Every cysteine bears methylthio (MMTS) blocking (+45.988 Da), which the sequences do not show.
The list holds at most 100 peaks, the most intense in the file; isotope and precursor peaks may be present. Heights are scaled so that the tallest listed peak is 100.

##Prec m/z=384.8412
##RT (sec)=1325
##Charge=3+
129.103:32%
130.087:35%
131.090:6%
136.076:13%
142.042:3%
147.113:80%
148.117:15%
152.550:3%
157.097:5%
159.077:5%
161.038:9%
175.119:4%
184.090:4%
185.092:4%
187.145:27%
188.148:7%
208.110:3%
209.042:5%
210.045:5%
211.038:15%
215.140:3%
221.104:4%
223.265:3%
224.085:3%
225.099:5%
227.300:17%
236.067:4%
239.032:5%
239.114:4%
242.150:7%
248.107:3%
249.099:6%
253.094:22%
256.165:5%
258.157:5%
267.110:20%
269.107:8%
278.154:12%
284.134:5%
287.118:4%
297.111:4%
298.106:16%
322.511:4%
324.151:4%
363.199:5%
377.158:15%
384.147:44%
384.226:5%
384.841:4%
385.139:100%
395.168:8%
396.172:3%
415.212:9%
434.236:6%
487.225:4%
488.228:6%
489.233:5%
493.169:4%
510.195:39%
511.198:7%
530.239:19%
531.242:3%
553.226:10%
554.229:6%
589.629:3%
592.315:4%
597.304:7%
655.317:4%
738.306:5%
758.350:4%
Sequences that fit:
  HEQDIDHMK [99%]
Chemical formula: C47H73N15O17S
Calculated monoisotopic mass: 1151.5030 Da
Explained intensity: 47%
Neutral mass: 1151.502 Da
Peptide ends: one end was not made by the enzyme
Order taken from the database: H1-E2
Assigned peaks:
y1-H2O: 129.103
y1-NH3: 130.087
y1-NH3 isotope: 131.090
y1: 147.113
y1 isotope: 148.117
y3++: 208.110
int(DH-CO): 225.099
a2: 239.114
b2-H2O: 249.099
int(DH): 253.094
b2: 267.110
int(HM): 269.107
y2: 278.154
b3-H2O: 377.158
precursor+++: 384.841
b3: 395.168
b3 isotope: 396.172
y3: 415.212
b4-NH3: 493.169
b4: 510.195
b4 isotope: 511.198
y4: 530.239
y4 isotope: 531.242
b6: 738.306
y6: 758.350

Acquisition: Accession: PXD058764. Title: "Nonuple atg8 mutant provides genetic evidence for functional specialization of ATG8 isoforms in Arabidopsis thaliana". Taxon: Arabidopsis thaliana. Experimental condition: strain: Col-0; material: seedlings, 7-day-old; extract: streptavidin pull-down of biotinylated proteins, on-bead trypsin digest. Digestion: trypsin. Fragmentation: HCD; instrument: Orbitrap Exploris 480.